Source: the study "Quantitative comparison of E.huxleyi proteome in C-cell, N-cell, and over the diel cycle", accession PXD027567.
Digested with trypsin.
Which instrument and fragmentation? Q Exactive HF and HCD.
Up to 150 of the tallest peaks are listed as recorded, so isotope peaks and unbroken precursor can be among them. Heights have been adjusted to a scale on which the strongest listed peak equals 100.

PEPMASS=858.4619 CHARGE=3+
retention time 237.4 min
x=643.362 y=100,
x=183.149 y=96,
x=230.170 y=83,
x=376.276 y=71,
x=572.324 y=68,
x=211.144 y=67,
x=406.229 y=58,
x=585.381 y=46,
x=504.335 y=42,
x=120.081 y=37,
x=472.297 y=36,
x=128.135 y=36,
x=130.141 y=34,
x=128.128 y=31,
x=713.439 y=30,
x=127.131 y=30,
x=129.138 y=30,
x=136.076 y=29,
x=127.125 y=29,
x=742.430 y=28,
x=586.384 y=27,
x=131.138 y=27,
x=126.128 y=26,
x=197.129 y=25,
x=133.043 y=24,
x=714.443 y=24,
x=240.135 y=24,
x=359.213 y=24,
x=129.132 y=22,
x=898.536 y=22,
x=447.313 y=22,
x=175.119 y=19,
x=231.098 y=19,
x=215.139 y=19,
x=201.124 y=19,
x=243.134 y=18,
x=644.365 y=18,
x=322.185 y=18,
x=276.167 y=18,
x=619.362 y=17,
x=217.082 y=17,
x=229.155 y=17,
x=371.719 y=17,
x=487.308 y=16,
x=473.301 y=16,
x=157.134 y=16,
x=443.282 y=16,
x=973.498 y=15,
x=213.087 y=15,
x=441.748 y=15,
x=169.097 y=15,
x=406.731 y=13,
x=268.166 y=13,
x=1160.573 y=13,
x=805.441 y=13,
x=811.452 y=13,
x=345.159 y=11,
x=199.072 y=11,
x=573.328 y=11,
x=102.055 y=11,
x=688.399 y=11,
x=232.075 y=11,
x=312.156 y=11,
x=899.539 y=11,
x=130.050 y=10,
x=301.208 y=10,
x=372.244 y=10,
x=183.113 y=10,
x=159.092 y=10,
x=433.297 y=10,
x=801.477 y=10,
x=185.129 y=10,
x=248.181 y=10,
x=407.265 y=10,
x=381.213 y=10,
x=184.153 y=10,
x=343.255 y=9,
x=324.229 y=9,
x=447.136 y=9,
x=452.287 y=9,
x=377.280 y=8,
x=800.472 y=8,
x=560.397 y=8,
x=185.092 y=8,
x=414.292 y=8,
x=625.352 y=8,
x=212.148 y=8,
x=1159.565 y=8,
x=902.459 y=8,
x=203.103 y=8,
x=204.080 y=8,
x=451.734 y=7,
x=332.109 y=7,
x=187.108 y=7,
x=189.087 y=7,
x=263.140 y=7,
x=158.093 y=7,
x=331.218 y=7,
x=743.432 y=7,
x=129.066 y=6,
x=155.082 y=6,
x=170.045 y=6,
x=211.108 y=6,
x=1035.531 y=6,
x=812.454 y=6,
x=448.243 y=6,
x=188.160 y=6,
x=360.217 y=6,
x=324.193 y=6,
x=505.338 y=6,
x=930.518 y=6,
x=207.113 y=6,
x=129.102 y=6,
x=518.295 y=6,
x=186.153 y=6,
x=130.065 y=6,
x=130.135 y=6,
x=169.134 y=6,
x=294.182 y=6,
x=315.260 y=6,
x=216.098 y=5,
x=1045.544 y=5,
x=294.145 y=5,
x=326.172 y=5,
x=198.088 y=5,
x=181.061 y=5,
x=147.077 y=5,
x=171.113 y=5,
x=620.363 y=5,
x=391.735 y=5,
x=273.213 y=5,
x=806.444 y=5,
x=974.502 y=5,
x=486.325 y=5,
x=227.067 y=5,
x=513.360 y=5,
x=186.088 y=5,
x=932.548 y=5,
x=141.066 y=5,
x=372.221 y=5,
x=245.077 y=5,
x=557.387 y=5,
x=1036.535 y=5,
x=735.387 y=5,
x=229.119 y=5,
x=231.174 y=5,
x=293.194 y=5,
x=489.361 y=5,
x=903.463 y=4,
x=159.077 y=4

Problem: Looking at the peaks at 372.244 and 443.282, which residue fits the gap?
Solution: The step is 71.038; alanine (A) has residue mass 71.037 and matches it.

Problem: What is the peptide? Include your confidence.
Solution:
1. (tmt)-AAAEAVC(cam)ALEPLLTEWDQK(tmt) | 99%

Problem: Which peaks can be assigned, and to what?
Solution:
immonium E 102.055
tag reporter 126.128
tag reporter 127.125
tag reporter 127.131
tag reporter 128.128
tag reporter 128.135
tag reporter 129.132
tag reporter 129.138
tag reporter 130.135
tag reporter 130.141
tag reporter 131.138
immonium C(cam) 133.043
immonium W 159.092
tag ion 230.170
tag ion M+1 231.174
a1+ 273.213
b1+ 301.208
int. PLL 324.229
int. C(cam)AL 345.159
b2+ 372.244
y1+ 376.276
y1+ M+1 377.280
b3+ 443.282
y2-H2O+ 486.325
y2-NH3+ 487.308
y2+ 504.335
y2+ M+1 505.338
b4+ 572.324
b4+ M+1 573.328
y3+ 619.362
y3+ M+1 620.363
b5-H2O+ 625.352
b5+ 643.362
b5+ M+1 644.365
b6+ 742.430
b6+ M+1 743.432
y4+ 805.441
y4+ M+1 806.444
b7+ 902.459
b7+ M+1 903.463
b8+ 973.498
b8+ M+1 974.502
y6+ 1035.531
y6+ M+1 1036.535

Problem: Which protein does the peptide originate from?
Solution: Dihydroxyacetone kinase (EHUX00137_LOCUS44694, A0A7S3TWI9), residues 416 to 434.

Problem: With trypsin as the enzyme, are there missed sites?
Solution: There are none.